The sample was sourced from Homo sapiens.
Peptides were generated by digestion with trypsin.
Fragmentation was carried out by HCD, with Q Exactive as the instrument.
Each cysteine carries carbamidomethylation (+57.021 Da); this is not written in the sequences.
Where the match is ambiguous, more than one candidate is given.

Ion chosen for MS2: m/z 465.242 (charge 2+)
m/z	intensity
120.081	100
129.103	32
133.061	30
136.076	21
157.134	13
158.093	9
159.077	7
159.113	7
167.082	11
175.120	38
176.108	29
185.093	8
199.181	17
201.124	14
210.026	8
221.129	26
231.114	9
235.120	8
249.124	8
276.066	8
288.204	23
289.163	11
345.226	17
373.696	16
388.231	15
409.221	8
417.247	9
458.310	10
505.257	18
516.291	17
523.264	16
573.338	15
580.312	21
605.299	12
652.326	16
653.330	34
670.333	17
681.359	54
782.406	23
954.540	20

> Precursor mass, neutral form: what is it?
Applying (m/z − 1.00728) × 2 yields 928.469 Da.

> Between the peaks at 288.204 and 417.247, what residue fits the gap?
A difference of 129.043 is observed; it matches glutamate (E), residue mass 129.043.

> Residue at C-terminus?
Arginine [R].

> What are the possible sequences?
FTTYEIR
Estimated confidence: confident, 99%
Runners-up: none

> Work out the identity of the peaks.
175.120 = y1; 288.204 = y2; 417.247 = y3; 580.312 = y4; 681.359 = y5; 782.406 = y6; 249.124 = b2; 158.093 = y1-NH3; 231.114 = b2-H2O; 221.129 = a2; 120.081 = imm(F); 136.076 = imm(Y)

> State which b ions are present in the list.
b2.

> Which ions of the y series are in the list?
y1, y2, y3, y4, y5 and y6.

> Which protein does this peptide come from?
Sorting nexin-3 (SNX3, O60493), residues 46 to 52.

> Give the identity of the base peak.
m/z: 120.081 | Ion: imm(F) | Description: the immonium ion of phenylalanine